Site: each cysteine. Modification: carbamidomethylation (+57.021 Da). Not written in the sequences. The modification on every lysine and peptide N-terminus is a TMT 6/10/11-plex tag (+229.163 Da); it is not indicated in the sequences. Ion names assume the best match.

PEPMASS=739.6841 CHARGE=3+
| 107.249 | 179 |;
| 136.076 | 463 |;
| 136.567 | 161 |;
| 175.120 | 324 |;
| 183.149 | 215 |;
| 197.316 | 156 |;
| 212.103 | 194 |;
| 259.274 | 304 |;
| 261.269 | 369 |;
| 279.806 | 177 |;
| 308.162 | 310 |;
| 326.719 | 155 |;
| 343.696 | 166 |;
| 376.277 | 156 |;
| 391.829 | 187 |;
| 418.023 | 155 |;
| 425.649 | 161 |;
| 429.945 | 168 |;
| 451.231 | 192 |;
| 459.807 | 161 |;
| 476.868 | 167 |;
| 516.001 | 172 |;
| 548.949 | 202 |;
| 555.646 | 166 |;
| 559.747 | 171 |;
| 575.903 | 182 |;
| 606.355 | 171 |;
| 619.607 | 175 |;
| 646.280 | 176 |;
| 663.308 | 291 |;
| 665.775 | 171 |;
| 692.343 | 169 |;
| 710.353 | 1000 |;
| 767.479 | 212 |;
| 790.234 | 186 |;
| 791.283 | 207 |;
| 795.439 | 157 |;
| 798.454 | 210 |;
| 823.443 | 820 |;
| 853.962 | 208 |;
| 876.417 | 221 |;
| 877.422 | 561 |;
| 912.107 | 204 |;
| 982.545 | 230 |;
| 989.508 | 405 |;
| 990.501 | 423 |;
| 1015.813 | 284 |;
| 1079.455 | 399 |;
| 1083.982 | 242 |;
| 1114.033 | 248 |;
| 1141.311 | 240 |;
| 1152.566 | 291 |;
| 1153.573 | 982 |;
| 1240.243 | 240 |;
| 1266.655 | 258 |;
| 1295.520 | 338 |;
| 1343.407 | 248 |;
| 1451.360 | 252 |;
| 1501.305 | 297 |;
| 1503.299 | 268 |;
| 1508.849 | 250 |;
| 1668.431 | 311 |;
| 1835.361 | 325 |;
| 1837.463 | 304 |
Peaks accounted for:
mz,ion
136.076,imm(Y)
175.120,y1
692.343,b4-18
710.353,b4
795.439,a5
823.443,b5
1079.455,y9
1295.520,y11
Call: YSETLVSEMNVEDCGVR - probable
Modifications: only the fixed ones | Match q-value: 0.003 | From protein: Collagen, type VI, alpha (MGAL_10B022863, A0A8B6H779) | Observed mass: 2216.030 Da

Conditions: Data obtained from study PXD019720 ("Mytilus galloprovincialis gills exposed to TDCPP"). Sample: Mytilus galloprovincialis. Sample details: run type: fraction series; material: gills; mixed conditions: control, solvent control (acetone) and TDCPP 10 µg/L at 7 and 28 days; extract: high pH reversed-phase peptide fraction; fraction: fraction 2. Protease used: trypsin. Acquisition instrument: LTQ Orbitrap Elite.